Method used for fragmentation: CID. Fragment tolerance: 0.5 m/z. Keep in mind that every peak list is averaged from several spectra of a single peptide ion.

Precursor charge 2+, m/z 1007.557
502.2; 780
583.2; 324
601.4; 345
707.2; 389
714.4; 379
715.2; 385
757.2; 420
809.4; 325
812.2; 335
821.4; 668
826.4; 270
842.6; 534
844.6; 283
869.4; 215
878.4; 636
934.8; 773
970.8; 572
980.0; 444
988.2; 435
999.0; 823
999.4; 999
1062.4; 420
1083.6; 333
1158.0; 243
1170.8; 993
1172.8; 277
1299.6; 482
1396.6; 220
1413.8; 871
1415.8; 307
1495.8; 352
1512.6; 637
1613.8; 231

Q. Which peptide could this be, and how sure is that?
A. TGELTVNESIQQLVELLK
Confidence: 99%

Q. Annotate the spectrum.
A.
* 714.4 = y6
* 842.6 = y7
* 970.8 = y8
* 1083.6 = y9
* 1170.8 = y10
* 1299.6 = y11
* 1413.8 = y12
* 757.2 = y13 2+
* 1613.8 = y14
* 715.2 = b7
* 844.6 = b8
* 1172.8 = b11
* 583.2 = b6-H2O
* 826.4 = b8-H2O
* 1396.6 = b13-NH3
* 502.2 = y4 or b5
* 601.4 = y5 or b6
* 1512.6 = b14 or y13

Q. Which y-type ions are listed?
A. y6, y7, y8, y9, y10, y11, y12, y13 and y14.